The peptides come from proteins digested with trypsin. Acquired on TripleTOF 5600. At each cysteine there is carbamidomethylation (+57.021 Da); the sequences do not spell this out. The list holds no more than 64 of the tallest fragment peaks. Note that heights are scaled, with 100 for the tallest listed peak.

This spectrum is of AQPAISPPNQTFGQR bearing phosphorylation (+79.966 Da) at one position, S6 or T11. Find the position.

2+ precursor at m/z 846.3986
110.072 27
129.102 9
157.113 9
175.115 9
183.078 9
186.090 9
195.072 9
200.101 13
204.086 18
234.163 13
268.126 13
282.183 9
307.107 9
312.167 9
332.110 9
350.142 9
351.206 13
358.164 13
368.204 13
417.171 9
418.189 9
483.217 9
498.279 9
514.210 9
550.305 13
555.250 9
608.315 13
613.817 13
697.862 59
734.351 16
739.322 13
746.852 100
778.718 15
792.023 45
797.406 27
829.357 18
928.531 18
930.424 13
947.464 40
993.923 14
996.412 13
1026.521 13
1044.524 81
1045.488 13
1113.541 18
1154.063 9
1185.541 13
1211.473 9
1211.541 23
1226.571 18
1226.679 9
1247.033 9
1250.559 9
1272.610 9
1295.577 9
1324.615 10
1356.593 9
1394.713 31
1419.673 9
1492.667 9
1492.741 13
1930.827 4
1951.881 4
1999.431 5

The residue carrying it is S6: AQPAIS(ph)PPNQTFGQR. Supporting ion data: y5 at 608.315, y8 at 947.464 and y9 at 1044.524. Fit: S6, not T11.

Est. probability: 99%
Assignments:
  746.852 y13++
  1044.524 y9
  697.862 y13-H3PO4++
  947.464 y8
  1394.713 y13-H3PO4
  797.406 precursor-H3PO4++
  1211.541 y10
  1113.541 y10-H3PO4
  200.101 b2
  550.305 b6-H3PO4
  608.315 y5
  613.817 y11-H3PO4++
  1026.521 y9-H2O
  1185.541 b11
  1324.615 y11
  1492.667 y13
  183.078 b2-NH3
  282.183 PAI internal
  1419.673 b14-H3PO4